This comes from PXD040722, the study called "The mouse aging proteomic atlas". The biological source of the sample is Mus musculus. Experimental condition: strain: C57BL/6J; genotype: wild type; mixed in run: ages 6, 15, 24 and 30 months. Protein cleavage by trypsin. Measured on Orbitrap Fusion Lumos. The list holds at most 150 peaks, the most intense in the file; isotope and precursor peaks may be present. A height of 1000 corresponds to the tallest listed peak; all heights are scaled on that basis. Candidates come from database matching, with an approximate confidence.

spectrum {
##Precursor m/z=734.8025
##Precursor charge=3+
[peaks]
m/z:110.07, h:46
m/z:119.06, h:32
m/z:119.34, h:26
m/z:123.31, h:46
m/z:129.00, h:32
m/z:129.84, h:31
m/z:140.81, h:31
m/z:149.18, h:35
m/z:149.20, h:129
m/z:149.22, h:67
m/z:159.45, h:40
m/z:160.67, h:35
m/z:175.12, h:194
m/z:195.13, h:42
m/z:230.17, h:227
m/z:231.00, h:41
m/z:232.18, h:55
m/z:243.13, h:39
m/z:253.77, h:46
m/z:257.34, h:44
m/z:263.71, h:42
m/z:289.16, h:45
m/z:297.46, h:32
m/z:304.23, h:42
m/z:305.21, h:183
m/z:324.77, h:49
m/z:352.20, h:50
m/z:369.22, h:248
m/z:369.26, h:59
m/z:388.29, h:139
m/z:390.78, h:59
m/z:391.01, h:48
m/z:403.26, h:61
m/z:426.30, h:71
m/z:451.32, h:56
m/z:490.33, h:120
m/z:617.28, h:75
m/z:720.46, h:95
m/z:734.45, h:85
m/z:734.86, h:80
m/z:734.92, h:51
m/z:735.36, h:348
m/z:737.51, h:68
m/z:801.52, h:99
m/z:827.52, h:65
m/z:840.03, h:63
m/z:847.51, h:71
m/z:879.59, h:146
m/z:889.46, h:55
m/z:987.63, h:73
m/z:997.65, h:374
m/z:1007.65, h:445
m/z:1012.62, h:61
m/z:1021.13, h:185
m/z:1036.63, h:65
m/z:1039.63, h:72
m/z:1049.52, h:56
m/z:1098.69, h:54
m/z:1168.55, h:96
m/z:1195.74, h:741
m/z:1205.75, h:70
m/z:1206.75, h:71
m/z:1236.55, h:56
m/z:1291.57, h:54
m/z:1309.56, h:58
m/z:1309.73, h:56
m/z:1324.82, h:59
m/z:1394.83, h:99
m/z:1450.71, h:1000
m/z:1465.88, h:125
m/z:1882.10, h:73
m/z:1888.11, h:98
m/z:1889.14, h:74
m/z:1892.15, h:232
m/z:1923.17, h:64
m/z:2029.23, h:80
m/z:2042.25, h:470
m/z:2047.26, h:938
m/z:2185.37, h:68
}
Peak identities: 175.12 y1 +R, 369.22 y3 +PP, 801.52 y4 +K[TMTpro], 997.65 y6 +PV, 1098.69 y7 +T, 1195.74 y8 +P, 1394.83 y10 +AQ, 1465.88 y11 +A, 737.51 b1 +[TMTpro]-K[TMTpro], 369.26 b1++, 879.59 b3 +AA, 1007.65 b4 +Q, 1205.75 b6 +PT, 352.20 y3-NH3, 305.21 tag ion, 1206.75 b6 isotope
Best match: [TMTpro]-K[TMTpro]AAQPTPVK[TMTpro]PPR [high, 99%]
PTMs: a TMTpro tag on the N-terminus, a TMTpro tag on K1 and a TMTpro tag on K9 | Formula: C82[13C]21H175N21[15N]6O24 | Calculated monoisotopic mass: 2201.3830 Da | Precursor error: +1.2 ppm | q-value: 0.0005 | From protein: Caveolae-associated protein 3 (Cavin3, Q91VJ2) | Residues: 197-208 | Taxon: Mus musculus | Precursor neutral mass: 2201.386 Da